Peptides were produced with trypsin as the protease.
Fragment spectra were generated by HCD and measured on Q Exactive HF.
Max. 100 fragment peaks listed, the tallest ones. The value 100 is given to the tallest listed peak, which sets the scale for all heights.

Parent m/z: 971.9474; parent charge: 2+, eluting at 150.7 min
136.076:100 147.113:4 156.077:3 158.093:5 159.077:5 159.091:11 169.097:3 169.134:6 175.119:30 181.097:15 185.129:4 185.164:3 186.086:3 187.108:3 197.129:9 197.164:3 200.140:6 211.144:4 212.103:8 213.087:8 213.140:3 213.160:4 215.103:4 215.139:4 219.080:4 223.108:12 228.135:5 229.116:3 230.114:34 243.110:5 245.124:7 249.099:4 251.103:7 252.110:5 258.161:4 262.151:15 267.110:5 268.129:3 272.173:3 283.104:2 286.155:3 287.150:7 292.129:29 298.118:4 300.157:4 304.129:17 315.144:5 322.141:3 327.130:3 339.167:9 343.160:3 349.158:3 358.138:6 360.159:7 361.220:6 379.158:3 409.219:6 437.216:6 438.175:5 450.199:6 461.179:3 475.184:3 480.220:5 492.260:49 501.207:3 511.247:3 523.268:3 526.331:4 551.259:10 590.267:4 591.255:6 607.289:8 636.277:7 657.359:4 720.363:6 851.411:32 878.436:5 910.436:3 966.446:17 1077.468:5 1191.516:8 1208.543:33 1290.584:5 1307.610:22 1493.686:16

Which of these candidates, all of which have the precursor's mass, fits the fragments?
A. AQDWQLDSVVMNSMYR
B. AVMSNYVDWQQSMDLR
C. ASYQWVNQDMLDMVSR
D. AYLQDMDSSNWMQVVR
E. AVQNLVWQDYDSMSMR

The peptide is ASYQWVNQDMLDMVSR (C). Matched b and y ions stand at 2 for A, 1 for B, 15 for C, 1 for D and 1 for E.

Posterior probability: 0.99
Identified fragments: immonium Y (136.076); y1-NH3 (158.093); b2 (159.077); immonium W (159.091); internal VS-H2O (169.097); y1 (175.119); internal VS (187.108); internal SY-CO (223.108); internal LD (229.116); internal NQ (243.110); y2-NH3 (245.124); internal SY (251.103); internal WV-CO (258.161); y2 (262.151); internal WV (286.155); internal QW-CO (287.150); internal YQ (292.129); b3-H2O (304.129); internal QW (315.144); b3 (322.141); internal NQD (358.138); internal DML (360.159); y3 (361.220); internal SYQ (379.158); b4 (450.199); internal DMLD (475.184); y4 (492.260); y5-NH3 (590.267); y5 (607.289); b5 (636.277); y6 (720.363); y7 (851.411); y8 (966.446); y9-NH3 (1077.468); y10-NH3 (1191.516); y10 (1208.543); y11-NH3 (1290.584); y11 (1307.610); y12 (1493.686)